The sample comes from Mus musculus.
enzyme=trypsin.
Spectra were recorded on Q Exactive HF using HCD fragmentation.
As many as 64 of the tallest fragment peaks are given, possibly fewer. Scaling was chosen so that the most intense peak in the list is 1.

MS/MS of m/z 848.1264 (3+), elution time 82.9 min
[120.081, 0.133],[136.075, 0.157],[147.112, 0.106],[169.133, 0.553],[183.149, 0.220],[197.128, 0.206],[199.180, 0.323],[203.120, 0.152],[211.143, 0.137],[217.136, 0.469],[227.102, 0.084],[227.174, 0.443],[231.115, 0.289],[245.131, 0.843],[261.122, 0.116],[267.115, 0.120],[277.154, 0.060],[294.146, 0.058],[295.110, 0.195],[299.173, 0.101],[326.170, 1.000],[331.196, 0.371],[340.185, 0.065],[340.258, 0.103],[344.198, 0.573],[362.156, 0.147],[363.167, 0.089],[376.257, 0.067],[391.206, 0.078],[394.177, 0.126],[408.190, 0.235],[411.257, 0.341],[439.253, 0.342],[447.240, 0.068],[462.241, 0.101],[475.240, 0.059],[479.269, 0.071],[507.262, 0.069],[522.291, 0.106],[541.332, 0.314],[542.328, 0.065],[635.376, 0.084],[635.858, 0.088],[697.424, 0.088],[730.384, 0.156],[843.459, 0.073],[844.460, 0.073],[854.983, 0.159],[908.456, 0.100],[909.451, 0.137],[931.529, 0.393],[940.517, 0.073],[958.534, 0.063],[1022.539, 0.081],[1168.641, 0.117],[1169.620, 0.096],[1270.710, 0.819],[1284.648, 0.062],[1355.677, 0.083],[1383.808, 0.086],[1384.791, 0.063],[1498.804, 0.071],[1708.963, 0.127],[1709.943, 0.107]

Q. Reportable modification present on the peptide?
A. No, none to report.

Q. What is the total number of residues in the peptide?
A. Its length is 23 residues.

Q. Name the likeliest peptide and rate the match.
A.
#1 IMVMYPVPLDIPEIPHGVPLPSK, probability 0.99

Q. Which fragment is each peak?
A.
136.075 → Y immonium
147.112 → y1
217.136 → a2
245.131 → b2
326.170 → internal PLD
331.196 → y3
340.185 → internal IPE
344.198 → b3
362.156 → internal MVM
391.206 → internal PHGV
394.177 → internal VMY
439.253 → internal PLDI
475.240 → b4
522.291 → internal PVPLD
541.332 → y5
635.376 → internal PVPLDI
635.858 → y12(2+)
697.424 → y7
854.983 → y16(2+)
931.529 → y9
1270.710 → y12
1708.963 → y16

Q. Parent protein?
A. NADPH-dependent diflavin oxidoreductase 1 (Ndor1, A2AI05), residues 153 to 175.

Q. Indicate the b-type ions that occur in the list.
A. b2, b3 and b4.